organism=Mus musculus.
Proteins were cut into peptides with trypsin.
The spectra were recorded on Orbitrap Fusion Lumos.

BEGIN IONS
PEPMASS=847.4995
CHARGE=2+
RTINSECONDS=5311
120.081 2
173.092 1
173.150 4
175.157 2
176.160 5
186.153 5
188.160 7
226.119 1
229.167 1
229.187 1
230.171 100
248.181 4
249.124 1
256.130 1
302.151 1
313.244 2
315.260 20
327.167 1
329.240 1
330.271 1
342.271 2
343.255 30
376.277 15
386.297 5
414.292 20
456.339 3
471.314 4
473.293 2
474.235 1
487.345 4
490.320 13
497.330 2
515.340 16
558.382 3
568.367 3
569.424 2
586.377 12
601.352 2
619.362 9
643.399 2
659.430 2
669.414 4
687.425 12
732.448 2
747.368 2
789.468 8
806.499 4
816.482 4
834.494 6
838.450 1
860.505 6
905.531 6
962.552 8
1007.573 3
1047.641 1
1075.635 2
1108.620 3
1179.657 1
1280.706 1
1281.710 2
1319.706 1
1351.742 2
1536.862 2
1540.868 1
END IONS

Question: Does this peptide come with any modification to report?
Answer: Yes. To report: a TMT 6/10/11-plex tag on the N-terminus and a TMT 6/10/11-plex tag on K12.

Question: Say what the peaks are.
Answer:
- y1, 376.277
- y2, 490.320
- y3, 619.362
- y4, 732.448
- y5, 789.468
- y6, 860.505
- y7, 1007.573
- y8, 1108.620
- y9, 1179.657
- y10, 1280.706
- y11, 1351.742
- b1, 343.255
- b2, 414.292
- b3, 515.340
- b4, 586.377
- b5, 687.425
- b6, 834.494
- b7, 905.531
- b8, 962.552
- b9, 1075.635
- y2-NH3, 473.293
- y3-H2O, 601.352
- b3-H2O, 497.330
- b4-H2O, 568.367
- b5-H2O, 669.414
- b6-H2O, 816.482
- a1, 315.260
- a2, 386.297
- a3, 487.345
- a4, 558.382
- a5, 659.430
- a6, 806.499
- a9, 1047.641
- internal AT, 173.092
- internal TF, 249.124
- immonium F, 120.081
- whole tag, 230.171
- y10 isotope, 1281.710

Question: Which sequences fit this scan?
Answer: [TMT6plex]-LATATFAGIENK[TMT6plex]
ID confidence: 99%